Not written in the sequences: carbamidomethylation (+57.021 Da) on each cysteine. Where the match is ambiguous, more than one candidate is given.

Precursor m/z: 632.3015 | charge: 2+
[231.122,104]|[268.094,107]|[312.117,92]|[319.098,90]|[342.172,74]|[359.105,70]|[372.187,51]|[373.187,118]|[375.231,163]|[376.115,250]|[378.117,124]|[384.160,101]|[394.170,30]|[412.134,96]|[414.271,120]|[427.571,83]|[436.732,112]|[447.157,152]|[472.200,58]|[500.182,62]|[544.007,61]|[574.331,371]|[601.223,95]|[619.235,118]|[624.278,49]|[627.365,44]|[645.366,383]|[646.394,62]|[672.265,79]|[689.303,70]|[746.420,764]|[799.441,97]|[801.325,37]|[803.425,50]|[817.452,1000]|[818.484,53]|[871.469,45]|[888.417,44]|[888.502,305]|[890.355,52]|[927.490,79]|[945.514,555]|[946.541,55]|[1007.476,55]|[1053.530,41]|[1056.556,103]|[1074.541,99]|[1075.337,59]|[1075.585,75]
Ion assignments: 375.231 is y3; 574.331 is y5; 645.366 is y6; 746.420 is y7; 817.452 is y8; 888.502 is y9; 945.514 is y10; 1074.541 is y11; 319.098 is b2; 376.115 is b3; 447.157 is b4; 619.235 is b6; 627.365 is y6-H2O; 799.441 is y8-H2O; 871.469 is y9-NH3; 927.490 is y10-H2O; 1056.556 is y11-H2O; 312.117 is b3-CH4SO; 500.182 is b5-H2O; 601.223 is b6-H2O; 672.265 is b7-H2O; 372.187 is int(ATAQ)
Peptide: (ac)-M(ox)EGAATAQALSR (secure, 99%)
Elemental formula: C50H86N16O20S
Calculated monoisotopic mass: 1262.5925 Da
Share of listed intensity explained: 72%
Bonds covered: 8 of 11
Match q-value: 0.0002

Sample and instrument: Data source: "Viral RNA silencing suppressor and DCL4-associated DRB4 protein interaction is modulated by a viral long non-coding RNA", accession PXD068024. The sample originates from Nicotiana benthamiana. Experimental condition: material: leaf; treatment: TurboID-EYFP-p14 (bait); extract: streptavidin enrichment of biotinylated proteins; dose: 200 µM biotin; time: 40 h post-infiltration plus 6 h biotin; method: timsTOF Pro 2, DDA. Digestion was done with trypsin.